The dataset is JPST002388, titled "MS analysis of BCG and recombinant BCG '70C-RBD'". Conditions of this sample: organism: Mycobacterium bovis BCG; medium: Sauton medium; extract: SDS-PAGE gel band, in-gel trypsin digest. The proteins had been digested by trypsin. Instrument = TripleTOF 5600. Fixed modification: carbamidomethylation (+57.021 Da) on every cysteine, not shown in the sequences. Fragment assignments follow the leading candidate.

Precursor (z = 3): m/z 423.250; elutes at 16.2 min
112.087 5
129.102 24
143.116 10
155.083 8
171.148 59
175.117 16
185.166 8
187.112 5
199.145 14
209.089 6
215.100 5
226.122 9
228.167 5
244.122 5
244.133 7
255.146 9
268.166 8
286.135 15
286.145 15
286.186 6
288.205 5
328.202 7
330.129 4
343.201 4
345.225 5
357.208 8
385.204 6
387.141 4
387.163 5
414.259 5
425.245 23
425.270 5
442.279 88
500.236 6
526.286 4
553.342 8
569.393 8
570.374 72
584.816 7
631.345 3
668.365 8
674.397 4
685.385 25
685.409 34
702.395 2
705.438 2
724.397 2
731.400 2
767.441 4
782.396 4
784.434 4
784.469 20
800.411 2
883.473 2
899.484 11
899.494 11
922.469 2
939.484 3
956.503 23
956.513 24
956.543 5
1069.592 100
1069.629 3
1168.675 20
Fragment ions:
| m/z | ion |
|---|---|
| 175.117 | y1 +R |
| 288.205 | y2 +L |
| 345.225 | y3 +G |
| 442.279 | y4 +P |
| 570.374 | y5 +K |
| 685.409 | y6 +D |
| 343.201 | y6(2+) |
| 784.469 | y7 +V |
| 899.494 | y8 +D |
| 956.513 | y9 +G |
| 1069.592 | y10 +L |
| 357.208 | y10(3+) |
| 1168.675 | y11 +V |
| 199.145 | b2 +VV |
| 328.202 | y3-NH3 |
| 425.245 | y4-NH3 |
| 553.342 | y5-NH3 |
| 668.365 | y6-NH3 |
| 767.441 | y7-NH3 |
| 939.484 | y9-NH3 |
| 526.286 | y10-H2O(2+) |
| 171.148 | a2 |
| 155.083 | internal PG |
| 187.112 | internal DV-CO |
| 215.100 | internal DV |
| 244.133 | internal DK |
| 268.166 | internal PGL |
| 286.145 | internal LGD |
| 330.129 | internal DVD |
| 385.204 | internal VLGD |
| 112.087 | immonium R-NH3 |
Proposed peptide: VVLGDVDKPGLR 0.99
Bond coverage: 11 of 11 | Measured neutral mass: 1266.728 Da | Order taken from the database: none